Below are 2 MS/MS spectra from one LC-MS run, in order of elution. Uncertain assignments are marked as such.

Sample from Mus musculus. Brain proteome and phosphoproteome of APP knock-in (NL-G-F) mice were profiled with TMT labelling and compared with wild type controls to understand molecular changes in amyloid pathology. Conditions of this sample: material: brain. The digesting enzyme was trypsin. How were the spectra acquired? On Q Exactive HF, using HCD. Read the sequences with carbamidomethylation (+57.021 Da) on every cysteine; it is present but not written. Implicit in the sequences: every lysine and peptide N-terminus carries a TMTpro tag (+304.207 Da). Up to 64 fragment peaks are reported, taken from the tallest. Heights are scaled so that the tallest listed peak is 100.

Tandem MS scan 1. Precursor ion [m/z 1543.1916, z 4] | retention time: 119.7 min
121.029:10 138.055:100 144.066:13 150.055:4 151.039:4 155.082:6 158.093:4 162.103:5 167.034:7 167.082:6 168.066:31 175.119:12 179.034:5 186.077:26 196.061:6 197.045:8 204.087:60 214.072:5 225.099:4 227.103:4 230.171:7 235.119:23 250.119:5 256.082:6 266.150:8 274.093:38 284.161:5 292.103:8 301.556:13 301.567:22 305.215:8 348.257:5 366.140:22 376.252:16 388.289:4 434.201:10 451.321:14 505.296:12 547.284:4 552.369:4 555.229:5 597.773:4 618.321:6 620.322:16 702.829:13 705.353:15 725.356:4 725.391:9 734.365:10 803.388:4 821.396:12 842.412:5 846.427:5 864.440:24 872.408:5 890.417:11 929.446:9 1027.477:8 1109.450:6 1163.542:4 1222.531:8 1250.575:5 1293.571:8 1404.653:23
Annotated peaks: none
Rank 1: not identified

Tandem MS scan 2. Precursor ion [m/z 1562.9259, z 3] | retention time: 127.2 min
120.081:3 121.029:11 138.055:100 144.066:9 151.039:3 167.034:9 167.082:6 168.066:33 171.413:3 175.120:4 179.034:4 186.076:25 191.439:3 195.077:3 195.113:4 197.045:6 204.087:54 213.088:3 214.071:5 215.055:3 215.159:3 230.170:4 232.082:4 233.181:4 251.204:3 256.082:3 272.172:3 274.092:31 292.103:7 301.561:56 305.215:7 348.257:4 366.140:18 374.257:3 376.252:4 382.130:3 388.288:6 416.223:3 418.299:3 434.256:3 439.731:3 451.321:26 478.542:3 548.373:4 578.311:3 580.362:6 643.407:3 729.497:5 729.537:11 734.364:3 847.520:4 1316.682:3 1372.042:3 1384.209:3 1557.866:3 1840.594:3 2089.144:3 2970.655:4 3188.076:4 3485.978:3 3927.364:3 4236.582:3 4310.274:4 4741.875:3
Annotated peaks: none
Rank 1: no reliable match